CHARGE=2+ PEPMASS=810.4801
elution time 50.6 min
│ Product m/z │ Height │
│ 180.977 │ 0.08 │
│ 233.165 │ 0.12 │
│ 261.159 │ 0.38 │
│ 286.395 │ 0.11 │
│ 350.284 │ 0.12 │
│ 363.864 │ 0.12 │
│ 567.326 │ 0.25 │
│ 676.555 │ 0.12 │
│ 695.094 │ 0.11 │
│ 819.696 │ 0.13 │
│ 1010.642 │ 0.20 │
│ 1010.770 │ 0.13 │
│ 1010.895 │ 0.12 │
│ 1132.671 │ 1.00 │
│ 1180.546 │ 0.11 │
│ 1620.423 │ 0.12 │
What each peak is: 567.326 = y5, 1132.671 = y10, 261.159 = b2, 233.165 = a2
Ranking: {"LFVQPIELLPTPPR": 0.60}
Precursor neutral mass: 1618.946 Da

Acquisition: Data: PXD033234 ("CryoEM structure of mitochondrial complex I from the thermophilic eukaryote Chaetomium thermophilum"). Organism of origin: Thermochaetoides thermophila. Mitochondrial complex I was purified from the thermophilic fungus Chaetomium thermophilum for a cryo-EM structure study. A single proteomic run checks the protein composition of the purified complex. Sample conditions: material: purified mitochondrial complex I. The sample was digested using trypsin. Spectra from Orbitrap Fusion Lumos, fragmentation method HCD.